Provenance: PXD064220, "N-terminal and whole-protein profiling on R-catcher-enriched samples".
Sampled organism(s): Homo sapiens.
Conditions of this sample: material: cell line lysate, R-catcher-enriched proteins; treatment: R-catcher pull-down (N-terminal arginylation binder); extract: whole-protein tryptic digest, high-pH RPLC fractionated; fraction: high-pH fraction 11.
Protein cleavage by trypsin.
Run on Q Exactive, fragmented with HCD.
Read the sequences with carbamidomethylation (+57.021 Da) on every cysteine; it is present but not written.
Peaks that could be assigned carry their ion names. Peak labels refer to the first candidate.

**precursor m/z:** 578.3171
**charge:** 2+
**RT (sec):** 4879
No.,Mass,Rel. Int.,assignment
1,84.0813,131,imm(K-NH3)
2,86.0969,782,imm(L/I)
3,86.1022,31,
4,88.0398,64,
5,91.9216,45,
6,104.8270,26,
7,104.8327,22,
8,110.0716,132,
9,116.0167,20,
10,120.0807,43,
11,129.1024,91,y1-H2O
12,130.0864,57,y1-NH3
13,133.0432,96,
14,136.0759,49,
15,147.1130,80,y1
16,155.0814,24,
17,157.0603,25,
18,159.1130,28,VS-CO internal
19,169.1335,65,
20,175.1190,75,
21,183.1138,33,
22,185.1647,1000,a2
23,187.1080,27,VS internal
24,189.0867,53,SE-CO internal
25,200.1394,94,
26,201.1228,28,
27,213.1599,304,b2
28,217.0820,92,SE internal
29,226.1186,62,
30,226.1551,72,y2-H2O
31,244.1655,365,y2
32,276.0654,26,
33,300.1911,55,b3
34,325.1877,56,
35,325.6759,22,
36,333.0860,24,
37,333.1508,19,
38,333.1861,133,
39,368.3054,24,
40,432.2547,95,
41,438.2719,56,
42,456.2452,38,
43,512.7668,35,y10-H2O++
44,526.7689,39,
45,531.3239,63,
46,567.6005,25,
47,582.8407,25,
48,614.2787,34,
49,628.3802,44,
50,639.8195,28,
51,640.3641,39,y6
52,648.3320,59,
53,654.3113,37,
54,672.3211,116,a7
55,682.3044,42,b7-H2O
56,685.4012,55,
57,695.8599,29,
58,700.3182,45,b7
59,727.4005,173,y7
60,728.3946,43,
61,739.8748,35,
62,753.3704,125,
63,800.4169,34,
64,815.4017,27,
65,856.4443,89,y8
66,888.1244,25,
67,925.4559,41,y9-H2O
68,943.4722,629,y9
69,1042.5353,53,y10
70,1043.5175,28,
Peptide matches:
- LVSESSD(-h2o)VLPK (65%)
- LVSESS(-h2o)DVLPK (20%)
- LVSES(-h2o)SDVLPK (5%)
Same sequence; the site is what is uncertain.